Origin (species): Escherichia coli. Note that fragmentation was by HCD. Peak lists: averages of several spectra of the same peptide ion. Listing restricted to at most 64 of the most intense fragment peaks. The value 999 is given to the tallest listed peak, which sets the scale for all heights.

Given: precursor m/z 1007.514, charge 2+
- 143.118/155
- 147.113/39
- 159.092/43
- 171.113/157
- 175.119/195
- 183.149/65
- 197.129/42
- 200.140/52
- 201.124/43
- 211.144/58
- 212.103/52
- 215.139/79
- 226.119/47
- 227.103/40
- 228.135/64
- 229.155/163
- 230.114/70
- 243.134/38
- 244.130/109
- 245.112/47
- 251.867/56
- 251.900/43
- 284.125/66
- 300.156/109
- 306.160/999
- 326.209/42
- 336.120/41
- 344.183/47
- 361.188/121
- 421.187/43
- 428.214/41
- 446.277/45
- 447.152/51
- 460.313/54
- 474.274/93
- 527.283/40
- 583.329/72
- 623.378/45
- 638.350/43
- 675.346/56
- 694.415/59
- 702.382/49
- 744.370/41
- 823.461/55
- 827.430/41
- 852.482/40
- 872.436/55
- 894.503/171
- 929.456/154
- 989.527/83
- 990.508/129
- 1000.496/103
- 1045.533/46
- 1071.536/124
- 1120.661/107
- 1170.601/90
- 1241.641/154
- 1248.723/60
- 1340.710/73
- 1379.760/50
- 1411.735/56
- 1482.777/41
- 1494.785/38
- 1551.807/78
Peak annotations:
- 147.113: y1 +K
- 460.313: y4 +SLL
- 623.378: y5 +Y
- 694.415: y6 +A
- 823.461: y7 +E
- 894.503: y8 +A
- 1120.661: y10 +LI
- 1248.723: y11 +Q
- 1379.760: y12 +M
- 1494.785: y13 +D
- 1551.807: y14 +G
- 171.113: b2 +GI
- 300.156: b3 +E
- 143.118: a2
- 336.120: internal YGD
Putative peptide: GIEYGDMQLIAEAYSLLK
Reliability: 0.99
Molecular formula: C91H144N20O29S; Theoretical neutral mass: 2013.0129 Da; Share of listed intensity explained: 22%; Bond coverage: 13 of 17; From protein: 6-phosphogluconate dehydrogenase, decarboxylating (gnd, P00350); Position in protein: 188-205; Taxon: Escherichia coli